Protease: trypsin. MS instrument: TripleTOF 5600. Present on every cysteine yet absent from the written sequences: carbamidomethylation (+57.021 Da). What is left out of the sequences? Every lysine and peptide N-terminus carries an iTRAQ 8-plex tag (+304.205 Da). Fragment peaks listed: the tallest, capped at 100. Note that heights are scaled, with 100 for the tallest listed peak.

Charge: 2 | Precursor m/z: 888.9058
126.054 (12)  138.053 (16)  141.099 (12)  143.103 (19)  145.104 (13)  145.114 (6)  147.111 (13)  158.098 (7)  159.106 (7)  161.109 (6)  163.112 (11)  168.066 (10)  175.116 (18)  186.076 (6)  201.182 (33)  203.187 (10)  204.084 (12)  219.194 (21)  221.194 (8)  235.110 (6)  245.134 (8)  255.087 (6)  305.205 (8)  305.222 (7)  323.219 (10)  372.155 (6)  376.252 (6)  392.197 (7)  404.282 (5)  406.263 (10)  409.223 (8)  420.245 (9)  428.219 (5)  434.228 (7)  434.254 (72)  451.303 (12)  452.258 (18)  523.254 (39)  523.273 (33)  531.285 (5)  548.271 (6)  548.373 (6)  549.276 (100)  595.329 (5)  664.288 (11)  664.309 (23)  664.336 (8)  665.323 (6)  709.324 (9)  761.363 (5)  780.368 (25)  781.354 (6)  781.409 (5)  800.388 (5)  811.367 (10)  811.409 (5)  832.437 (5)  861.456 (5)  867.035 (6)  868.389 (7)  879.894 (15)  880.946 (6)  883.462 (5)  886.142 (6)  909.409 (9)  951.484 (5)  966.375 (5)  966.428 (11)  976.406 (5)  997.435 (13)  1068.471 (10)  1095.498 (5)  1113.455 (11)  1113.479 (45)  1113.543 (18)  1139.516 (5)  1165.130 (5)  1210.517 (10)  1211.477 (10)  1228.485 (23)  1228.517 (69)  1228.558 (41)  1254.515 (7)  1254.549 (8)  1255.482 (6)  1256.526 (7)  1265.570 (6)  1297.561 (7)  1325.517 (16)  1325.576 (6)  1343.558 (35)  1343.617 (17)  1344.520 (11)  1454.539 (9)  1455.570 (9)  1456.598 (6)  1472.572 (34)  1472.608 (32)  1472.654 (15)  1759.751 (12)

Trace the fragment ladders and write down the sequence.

Precursor: m/z 888.9058; charge: 2+; neutral mass: 1775.797 Da.

The y ions, taken from the C-terminus, build up from water plus a proton (19.018):
y1 175.116: +156.098 = R
y3 409.223: +234.107 = possibly A + Y, or F + S, or H + P
y4 523.254: +114.031 = N
y? 709.324: +186.070 = possibly W, or A + D, or E + G
y? 780.368: +71.044 = A
y? 909.409: +129.041 = E
y? 966.428: +57.019 = G
y? 1113.479: +147.051 = F
y? 1228.517: +115.038 = D
y? 1343.558: +115.041 = perhaps D
End of the y ladder to MH+: 433.25 = E with the terminal +304.21

b series, read from the N-terminus, starting from a proton (1.007):
b1 434.254: +433.247 = E with the terminal +304.21
b2 549.276: +115.022 = perhaps D
b3 664.309: +115.033 = D
b4 811.367: +147.058 = F
b5 868.389: +57.022 = G
b6 997.435: +129.046 = E
b7 1068.471: +71.036 = A
b8 1139.516: +71.045 = A
b9 1254.549: +115.033 = D

The steps fix E<115.022>DFGEAADN<234.107>R, where a mass stands for residues that they leave open.

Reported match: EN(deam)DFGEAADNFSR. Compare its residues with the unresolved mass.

115.022 Da is N(deam), whose residues add up to 115.027.
234.107 Da is FS, whose residues add up to 234.100.
The whole peptide comes to 1775.791 Da, against 1775.797 measured.

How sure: almost certain, 99%
Fragment assignments: 549.276 b2, 434.254 b1, 1228.517 y11, 1113.479 y10, 523.254 y4, 1343.558 y12, 780.368 y7, 664.309 b3, 175.116 y1, 1325.517 y12-18, 879.894 precursor-18(2+), 997.435 b6, 966.428 y9, 1211.477 y11-17, 406.263 a1, 811.367 b4, 1068.471 b7, 1210.517 y11-18, 909.409 y8, 709.324 y6, 409.223 y3, 1254.549 b9, 392.197 y3-17, 868.389 b5, 1139.516 b8, 1095.498 y10-18